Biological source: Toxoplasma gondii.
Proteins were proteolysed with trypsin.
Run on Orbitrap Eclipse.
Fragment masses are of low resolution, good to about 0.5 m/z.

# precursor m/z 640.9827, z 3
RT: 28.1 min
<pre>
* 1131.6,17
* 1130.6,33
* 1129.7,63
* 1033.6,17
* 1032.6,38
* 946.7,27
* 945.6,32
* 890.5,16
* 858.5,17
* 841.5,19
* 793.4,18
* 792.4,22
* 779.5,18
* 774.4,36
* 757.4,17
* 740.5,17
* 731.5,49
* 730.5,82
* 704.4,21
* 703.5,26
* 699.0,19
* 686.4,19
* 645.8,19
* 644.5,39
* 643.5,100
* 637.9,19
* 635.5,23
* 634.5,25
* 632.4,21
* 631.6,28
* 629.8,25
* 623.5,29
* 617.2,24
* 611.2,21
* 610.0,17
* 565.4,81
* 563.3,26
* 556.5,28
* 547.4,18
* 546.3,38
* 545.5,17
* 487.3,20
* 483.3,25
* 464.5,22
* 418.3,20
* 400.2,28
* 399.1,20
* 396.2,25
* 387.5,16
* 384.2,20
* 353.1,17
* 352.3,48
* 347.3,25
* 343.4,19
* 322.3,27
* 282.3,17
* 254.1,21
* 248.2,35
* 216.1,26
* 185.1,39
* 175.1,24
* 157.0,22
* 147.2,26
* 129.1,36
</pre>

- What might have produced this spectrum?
  QSSLM(+15.99)ASAPSSQSPQAVTK [0.99]

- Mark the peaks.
  y1 +K (147.2), y2 +T (248.2), y3 +V (347.3), y4 +A (418.3), y5 +Q (546.3), y6 +P (643.5), y6 2+ (322.3), y7 +S (730.5), y8 +Q (858.5), y9 +S (945.6), y10 +S (1032.6), y11 +P (1129.7), y11 2+ (565.4), b2 +QS (216.1), b5 +SLM(+15.99) (563.3), b8 +ASA (792.4), y1-H2O (129.1), y8-NH3 (841.5), y11-H2O 2+ (556.5), b8-H2O (774.4), y5 isotope (547.4), y7 isotope (731.5), y10 isotope (1033.6), y11 isotope (1130.6)

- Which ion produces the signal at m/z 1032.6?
  The identity of the m/z 1032.6 peak is y10: the last 10 residues (SSQSPQAVTK), charge 1+.

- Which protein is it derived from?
  AP complex subunit beta (TGME49_240870, S8GQ34), residues 831 to 849.